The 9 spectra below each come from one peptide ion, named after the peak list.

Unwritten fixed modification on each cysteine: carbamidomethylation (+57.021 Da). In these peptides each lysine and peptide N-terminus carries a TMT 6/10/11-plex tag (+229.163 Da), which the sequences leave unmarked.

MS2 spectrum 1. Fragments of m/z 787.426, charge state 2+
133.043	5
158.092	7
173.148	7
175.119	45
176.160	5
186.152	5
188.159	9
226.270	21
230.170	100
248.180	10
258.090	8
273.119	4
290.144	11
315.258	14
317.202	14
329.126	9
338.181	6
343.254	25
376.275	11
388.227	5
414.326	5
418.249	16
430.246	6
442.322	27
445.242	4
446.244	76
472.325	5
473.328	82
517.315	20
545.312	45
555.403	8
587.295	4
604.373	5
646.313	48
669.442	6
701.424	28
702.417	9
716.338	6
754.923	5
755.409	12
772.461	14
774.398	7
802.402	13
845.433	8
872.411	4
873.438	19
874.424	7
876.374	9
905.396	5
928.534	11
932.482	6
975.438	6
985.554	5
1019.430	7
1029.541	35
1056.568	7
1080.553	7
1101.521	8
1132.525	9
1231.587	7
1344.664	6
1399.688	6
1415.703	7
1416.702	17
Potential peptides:
#1 SEVPCAPMPK (99%)
Peak labels: C(cam) immonium 133.043, tag ion 230.170, internal-PC 258.090, b1 317.202, internal-PCA 329.126, y1 376.275, a2 418.249, b2 446.244, y2 473.328, a3 517.315, b3 545.312, y3 604.373, y4 701.424, y5 772.461, a5 774.398, b5 802.402, a6 845.433, b6 873.438, y6 932.482, y7 1029.541, b8 1101.521

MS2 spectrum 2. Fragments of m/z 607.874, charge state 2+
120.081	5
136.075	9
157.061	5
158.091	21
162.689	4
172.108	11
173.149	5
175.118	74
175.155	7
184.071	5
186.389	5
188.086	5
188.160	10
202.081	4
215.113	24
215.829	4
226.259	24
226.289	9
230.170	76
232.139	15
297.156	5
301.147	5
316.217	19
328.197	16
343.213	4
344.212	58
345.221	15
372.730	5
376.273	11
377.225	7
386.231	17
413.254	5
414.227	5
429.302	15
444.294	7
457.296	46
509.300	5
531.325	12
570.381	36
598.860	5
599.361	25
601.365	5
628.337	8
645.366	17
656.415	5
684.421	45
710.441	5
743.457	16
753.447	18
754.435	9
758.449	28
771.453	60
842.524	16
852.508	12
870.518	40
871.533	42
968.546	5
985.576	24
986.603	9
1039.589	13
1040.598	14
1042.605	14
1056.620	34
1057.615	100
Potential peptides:
#1 NLLNSVIGR (99%)
Peak labels: y1-NH3 158.091, y1 175.118, internal-NS-H2O 184.071, internal-NS 202.081, y2-NH3 215.113, tag ion 230.170, y2 232.139, internal-NSV 301.147, a1 316.217, y3-NH3 328.197, b1 344.212, y3 345.221, a2 429.302, y4 444.294, b2 457.296, y5 531.325, b3 570.381, parent-NH3^2 599.361, y6-NH3 628.337, y6 645.366, b4 684.421, a5 743.457, b5-H2O 753.447, y7 758.449, b5 771.453, a6 842.524, b6-H2O 852.508, b6 870.518, y8 871.533

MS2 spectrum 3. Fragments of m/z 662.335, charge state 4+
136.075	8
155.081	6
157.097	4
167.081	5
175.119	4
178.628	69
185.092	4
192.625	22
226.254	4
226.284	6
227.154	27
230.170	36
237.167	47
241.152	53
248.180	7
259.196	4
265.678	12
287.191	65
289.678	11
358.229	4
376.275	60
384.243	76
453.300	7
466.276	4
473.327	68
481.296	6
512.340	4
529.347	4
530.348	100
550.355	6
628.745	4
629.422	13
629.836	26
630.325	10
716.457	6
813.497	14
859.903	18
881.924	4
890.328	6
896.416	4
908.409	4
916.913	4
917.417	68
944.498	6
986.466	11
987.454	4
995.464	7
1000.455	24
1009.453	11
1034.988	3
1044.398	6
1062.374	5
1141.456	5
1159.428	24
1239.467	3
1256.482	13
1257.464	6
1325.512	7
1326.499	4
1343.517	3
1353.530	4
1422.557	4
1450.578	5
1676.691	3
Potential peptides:
#1 GPPPPPGDENREMDDPSVGPK (99%)
Peak labels: internal-PG 155.081, internal-VG 157.097, internal-PS-H2O 167.081, internal-PS 185.092, tag ion 230.170, y2^2 237.167, a1 259.196, y3^2 265.678, b1 287.191, y1 376.275, b2 384.243, a3 453.300, y2 473.327, b3 481.296, y3-H2O 512.340, y3 530.348, y4 629.422, y6 813.497, b14^2 859.903, b15-H2O^2 908.409, b15^2 917.417, b8 944.498, y16^2 986.466, b17-H2O^2 1000.455, b17^2 1009.453, y17^2 1034.988

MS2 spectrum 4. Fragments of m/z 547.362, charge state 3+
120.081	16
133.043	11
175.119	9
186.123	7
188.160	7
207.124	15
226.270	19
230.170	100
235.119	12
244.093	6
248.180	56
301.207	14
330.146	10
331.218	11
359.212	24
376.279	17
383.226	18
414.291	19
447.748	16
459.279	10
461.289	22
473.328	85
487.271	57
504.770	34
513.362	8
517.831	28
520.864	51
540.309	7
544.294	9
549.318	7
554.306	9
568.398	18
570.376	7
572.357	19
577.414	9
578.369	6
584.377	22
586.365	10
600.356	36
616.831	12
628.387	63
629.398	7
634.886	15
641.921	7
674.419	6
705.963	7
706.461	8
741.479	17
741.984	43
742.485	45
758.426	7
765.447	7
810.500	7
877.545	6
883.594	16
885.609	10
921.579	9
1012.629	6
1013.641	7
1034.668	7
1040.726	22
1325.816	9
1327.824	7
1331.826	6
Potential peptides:
#1 EQIPLKPK (99%)
Peak labels: tag ion 230.170, a1 331.218, b1 359.212, y1 376.279, a2 459.279, y2 473.328, b2 487.271, y5^2 520.864, internal-PLK 568.398, a3 572.357, y6^2 577.414, b6^2 584.377, b3 600.356, b5 810.500, y5 1040.726

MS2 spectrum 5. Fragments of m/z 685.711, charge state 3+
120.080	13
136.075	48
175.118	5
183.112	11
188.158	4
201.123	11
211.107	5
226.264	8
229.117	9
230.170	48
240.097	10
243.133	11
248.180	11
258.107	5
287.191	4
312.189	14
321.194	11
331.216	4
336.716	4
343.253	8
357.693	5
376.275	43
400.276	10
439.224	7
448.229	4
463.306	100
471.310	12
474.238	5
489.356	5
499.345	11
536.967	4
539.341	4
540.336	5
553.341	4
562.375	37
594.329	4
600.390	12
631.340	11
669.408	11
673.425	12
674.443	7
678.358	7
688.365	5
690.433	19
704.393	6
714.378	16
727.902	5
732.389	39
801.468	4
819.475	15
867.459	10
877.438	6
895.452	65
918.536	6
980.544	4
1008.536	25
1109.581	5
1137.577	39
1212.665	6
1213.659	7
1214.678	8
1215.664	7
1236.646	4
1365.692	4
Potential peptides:
#1 LQCTYIEVEQVSK (99%)
Peak labels: Y immonium 136.075, internal-EV-CO 201.123, internal-EV-H2O 211.107, internal-EV 229.117, tag ion 230.170, internal-EQ-H2O 240.097, internal-IE 243.133, internal-EQ 258.107, y4-H2O^2 336.716, b1 343.253, y1 376.275, y2 463.306, b2 471.310, y3 562.375, b3 631.340, y4 690.433, a4 704.393, b4-H2O 714.378, b4 732.389, y5-H2O 801.468, y5 819.475, a5 867.459, b5-H2O 877.438, b5 895.452, y6 918.536, a6 980.544, b6 1008.536, a7 1109.581, b7 1137.577, b8 1236.646, b9 1365.692

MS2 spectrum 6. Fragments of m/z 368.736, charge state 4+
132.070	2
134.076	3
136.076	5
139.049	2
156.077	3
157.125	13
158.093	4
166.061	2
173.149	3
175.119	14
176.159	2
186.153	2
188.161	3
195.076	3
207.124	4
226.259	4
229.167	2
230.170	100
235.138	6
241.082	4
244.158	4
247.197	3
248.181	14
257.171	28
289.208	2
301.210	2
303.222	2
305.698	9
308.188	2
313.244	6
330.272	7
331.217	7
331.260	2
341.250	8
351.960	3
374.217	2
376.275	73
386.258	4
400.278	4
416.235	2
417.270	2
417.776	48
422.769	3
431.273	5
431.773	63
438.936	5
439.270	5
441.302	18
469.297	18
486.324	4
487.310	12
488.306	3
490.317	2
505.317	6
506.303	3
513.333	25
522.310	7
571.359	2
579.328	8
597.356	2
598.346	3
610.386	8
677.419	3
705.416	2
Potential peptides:
#1 TSSKPHK (85%)
Peak labels: tag ion 230.170, y2^2 257.171, a1 303.222, y3^2 305.698, b1 331.217, y1 376.275, b4-H2O^2 422.769, b4^2 431.773, y2 513.333, y6^2 571.359, y3 610.386

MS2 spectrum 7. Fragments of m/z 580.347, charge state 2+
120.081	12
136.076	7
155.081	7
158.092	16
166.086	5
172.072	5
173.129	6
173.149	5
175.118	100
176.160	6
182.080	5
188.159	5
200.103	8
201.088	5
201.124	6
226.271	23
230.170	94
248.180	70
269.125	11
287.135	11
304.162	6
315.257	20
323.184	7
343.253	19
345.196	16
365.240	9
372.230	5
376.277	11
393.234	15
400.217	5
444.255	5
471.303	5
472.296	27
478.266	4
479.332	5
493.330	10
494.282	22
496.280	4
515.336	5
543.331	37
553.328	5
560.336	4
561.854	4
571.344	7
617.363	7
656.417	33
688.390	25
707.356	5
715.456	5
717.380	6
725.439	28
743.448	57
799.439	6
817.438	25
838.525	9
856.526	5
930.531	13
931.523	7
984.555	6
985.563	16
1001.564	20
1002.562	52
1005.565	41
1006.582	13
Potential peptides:
#1 IEALSIER (99%)
Peak labels: y1-NH3 158.092, internal-LS-CO 173.129, y1 175.118, internal-EA 201.088, internal-LS 201.124, tag ion 230.170, y2-NH3 287.135, y2 304.162, a1 315.257, b1 343.253, y3-NH3 400.217, b2 472.296, a3 515.336, b3 543.331, parent-H2O^2 571.344, y5 617.363, b4 656.417, y6 688.390, a5 715.456, b5-H2O 725.439, b5 743.448, y7 817.438, b6-H2O 838.525, b6 856.526, b7 985.563

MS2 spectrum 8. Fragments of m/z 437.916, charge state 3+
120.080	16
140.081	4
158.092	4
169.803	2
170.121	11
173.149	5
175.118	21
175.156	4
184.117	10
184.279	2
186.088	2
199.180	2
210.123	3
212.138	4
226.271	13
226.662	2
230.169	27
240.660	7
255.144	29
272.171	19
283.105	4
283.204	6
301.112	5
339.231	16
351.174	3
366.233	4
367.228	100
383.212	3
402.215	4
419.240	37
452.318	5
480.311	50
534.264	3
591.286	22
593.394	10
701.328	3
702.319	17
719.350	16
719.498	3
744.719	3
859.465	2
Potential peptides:
#1 HLLQGDFPR (99%)
Peak labels: F immonium 120.080, y1-NH3 158.092, y1 175.118, b1^2 184.117, internal-QG 186.088, y3^2 210.123, tag ion 230.169, b2^2 240.660, y2-NH3 255.144, y2 272.171, internal-QGD 301.112, a1 339.231, y6-H2O^2 351.174, b1 367.228, y3-NH3 402.215, y3 419.240, a2 452.318, b2 480.311, y4 534.264, y5 591.286, b3 593.394, y6-H2O 701.328, y6-NH3 702.319, y6 719.350

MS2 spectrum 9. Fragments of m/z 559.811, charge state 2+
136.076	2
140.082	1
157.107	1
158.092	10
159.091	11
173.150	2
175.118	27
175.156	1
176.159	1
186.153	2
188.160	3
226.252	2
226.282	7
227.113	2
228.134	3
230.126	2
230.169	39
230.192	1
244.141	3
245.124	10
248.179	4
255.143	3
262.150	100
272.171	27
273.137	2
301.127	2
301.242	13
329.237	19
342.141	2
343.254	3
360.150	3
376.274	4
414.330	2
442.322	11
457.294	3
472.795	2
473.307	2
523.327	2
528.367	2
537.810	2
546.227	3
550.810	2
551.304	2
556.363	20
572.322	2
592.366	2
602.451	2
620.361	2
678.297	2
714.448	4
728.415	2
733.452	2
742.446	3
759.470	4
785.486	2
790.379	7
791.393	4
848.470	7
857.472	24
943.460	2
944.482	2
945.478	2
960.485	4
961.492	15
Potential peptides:
#1 VLNWDSR (98%)
Peak labels: y1-H2O 157.107, y1-NH3 158.092, W immonium 159.091, y1 175.118, internal-LN 228.134, tag ion 230.169, y2-H2O 244.141, y2-NH3 245.124, y2 262.150, internal-NW 301.127, a1 301.242, b1 329.237, y3-NH3 360.150, a2 414.330, b2 442.322, a3 528.367, y4-NH3 546.227, b3 556.363, a4 714.448, b4 742.446, y6 790.379, b5 857.472

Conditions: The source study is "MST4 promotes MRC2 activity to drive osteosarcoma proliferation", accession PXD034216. Sample origin: Homo sapiens. The study examines how the kinase MST4 drives osteosarcoma cell proliferation. SaOS-2 osteosarcoma cells overexpressing MST4 were compared with empty-vector control cells (three dish replicates each) by TMT-labelled quantitative proteomics, with follow-up PRM validation and siRNA knockdown of candidate proteins. The sample: strain: SaOS-2; material: osteosarcoma cells; tmt mix: MST4 overexpression and empty vector control, three replicates each. The proteins underwent trypsin digestion. Recorded with HCD fragmentation (instrument: Orbitrap Fusion).